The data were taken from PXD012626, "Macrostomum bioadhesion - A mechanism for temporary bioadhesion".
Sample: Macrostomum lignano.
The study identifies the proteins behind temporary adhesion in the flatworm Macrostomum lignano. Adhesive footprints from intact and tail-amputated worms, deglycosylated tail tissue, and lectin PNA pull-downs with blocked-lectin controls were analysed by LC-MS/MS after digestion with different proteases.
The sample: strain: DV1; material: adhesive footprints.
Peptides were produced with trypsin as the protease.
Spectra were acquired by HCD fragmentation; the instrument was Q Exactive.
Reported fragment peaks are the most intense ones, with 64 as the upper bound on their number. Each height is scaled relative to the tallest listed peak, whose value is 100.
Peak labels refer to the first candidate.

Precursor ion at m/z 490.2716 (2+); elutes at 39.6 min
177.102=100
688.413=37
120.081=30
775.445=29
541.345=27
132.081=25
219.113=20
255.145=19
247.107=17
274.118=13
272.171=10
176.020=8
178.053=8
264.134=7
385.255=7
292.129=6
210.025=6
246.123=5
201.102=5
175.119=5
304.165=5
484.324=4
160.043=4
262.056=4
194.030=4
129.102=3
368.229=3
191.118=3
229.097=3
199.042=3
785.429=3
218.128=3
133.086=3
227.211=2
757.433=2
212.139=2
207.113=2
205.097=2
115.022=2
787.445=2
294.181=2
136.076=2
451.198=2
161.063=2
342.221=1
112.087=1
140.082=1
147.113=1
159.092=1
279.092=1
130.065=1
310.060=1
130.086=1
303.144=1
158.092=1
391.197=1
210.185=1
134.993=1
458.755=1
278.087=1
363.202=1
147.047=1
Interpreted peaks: {"y1 +R": 175.119, "y2 +P": 272.171, "y3 +L": 385.255, "y4 +V": 484.324, "y5 +G": 541.345, "y6 +F": 688.413, "y7 +S": 775.445, "b1 +[+57.0215]-F": 205.097, "b2 +S": 292.129, "y1-NH3": 158.092, "y2-NH3": 255.145, "y3-NH3": 368.229, "y7-H2O": 757.433, "b2-H2O": 274.118, "a1": 177.102, "a2": 264.134, "int FGV": 304.165, "int SFGV": 391.197, "Imm-R-NH3": 112.087, "Imm-F": 120.081}
Peptide: [+57.0215]-FSFGVLPR (strong)
PTMs: carbamidomethylation on the N-terminus | Molecular formula: C47H70N12O11 | Calculated monoisotopic mass: 978.5287 Da | Precursor mass error: -0.1 ppm | Bond coverage: 7 of 7 | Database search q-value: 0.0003 | Measured neutral mass: 978.529 Da | Order taken from the database: none